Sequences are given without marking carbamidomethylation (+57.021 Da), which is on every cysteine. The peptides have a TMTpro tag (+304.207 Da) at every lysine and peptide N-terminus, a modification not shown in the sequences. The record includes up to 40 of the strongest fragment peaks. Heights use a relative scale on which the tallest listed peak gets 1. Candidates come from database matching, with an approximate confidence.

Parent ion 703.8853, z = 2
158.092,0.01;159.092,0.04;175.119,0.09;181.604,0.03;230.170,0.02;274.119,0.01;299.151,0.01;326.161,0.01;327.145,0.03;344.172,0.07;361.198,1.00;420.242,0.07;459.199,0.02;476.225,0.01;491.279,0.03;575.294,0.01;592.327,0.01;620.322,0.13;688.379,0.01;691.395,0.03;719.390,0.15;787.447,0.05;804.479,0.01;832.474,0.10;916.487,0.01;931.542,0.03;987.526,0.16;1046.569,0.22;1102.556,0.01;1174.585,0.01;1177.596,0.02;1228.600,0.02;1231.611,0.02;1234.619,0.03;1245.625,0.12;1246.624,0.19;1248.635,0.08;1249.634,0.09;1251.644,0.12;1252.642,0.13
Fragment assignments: y1 +R (175.119), y2 +W (361.198), y3 +D (476.225), y4 +V (575.294), y5 +I (688.379), y6 +V (787.447), y7 +E (916.487), y8 +A (987.526), b1 +D (420.242), b2 +A (491.279), b3 +E (620.322), b4 +V (719.390), b5 +I (832.474), b6 +V (931.542), b7 +D (1046.569), y1-NH3 (158.092), y2-NH3 (344.172), y3-NH3 (459.199), a3 (592.327), a4 (691.395), a5 (804.479), Imm-W (159.092)
Top candidate: DAEVIVDWR (confident, 99%)
PTMs: only the fixed ones | Calculated mass: 1405.7526 Da | Mass error: +2.4 ppm | Explained intensity: 71% | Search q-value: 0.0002 | Source protein: TBC1 domain family member 15 (Tbc1d15, Q9CXF4) | Residues whose order the peaks leave open: none

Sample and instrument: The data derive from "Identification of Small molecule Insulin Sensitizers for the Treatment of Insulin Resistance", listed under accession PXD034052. The sample was obtained from Mus musculus. Sample conditions: multiplex: pooled TMTpro-16plex channels of mixed experimental conditions. Proteins were proteolysed with trypsin. MS2 spectra: HCD, acquired on Orbitrap Eclipse.